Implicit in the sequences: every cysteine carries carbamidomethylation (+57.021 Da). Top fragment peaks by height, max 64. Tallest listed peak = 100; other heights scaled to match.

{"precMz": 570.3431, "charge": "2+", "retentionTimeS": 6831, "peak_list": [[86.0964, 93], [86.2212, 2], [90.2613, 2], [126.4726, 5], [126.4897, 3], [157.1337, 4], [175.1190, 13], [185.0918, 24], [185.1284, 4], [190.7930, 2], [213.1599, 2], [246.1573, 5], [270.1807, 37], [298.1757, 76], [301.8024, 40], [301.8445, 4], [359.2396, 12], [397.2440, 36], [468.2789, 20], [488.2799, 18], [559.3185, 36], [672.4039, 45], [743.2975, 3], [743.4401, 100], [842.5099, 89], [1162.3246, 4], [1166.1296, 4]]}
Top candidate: (ac)-AAIVAIAELAR
Est. probability: 0.99
Modifications: acetylation on the N-terminus; Calculated monoisotopic mass: 1138.6710 Da; Error: +0.6 ppm; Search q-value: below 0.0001; Organism: Sordaria macrospora
Matched peaks:
  743.44 y7
  86.10 Imm-L/I
  842.51 y8
  298.18 b3
  672.40 y6
  270.18 a3
  559.32 y5
  397.24 b4
  185.09 b2
  468.28 b5
  488.28 y4
  175.12 y1
  359.24 y3
  246.16 y2
  157.13 internal AI-CO
  185.13 internal AI
  213.16 internal IV

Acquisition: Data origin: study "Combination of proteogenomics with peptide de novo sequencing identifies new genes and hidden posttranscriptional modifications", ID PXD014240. organism=Sordaria macrospora. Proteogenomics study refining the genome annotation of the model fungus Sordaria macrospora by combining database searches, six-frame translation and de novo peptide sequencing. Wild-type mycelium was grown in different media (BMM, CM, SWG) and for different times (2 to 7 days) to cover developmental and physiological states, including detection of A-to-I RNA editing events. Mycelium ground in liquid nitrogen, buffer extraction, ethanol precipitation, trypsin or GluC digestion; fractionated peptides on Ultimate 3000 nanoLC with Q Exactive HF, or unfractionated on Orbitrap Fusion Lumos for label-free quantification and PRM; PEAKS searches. Proteolysis: trypsin.